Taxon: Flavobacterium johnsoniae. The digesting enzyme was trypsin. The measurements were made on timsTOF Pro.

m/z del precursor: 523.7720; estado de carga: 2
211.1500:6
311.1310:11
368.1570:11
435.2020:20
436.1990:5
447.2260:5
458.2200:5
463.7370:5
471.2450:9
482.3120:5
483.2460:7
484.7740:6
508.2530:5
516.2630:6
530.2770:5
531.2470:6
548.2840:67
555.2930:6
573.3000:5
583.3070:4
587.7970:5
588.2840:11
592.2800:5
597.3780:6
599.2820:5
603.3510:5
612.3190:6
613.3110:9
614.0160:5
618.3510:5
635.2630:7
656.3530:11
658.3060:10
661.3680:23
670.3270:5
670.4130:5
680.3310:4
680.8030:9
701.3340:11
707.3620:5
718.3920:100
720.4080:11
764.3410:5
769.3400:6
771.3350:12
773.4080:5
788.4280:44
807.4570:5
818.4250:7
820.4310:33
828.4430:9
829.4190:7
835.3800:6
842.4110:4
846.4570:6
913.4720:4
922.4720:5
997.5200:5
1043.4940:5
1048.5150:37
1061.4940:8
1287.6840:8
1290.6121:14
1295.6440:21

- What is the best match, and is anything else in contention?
  EAQGLLEMR
Assignment confidence: very high, 99%

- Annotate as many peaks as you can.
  [(718.3920, "y6"), (548.2840, "y4"), (661.3680, "y5"), (435.2020, "y3"), (368.1570, "b4-H2O"), (311.1310, "b3-H2O"), (828.4430, "y7-H2O"), (829.4190, "y7-NH3"), (846.4570, "y7"), (530.2770, "y4-H2O")]

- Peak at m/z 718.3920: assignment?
  The peak at m/z 718.3920 is y6: the last 6 residues (GLLEMR), charge 1+.

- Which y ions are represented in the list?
  y3, y4, y5, y6 and y7.

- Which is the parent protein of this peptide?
  Transcription elongation factor GreA (greA, A5FJJ8), residues 54 to 62.

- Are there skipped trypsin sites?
  There are none.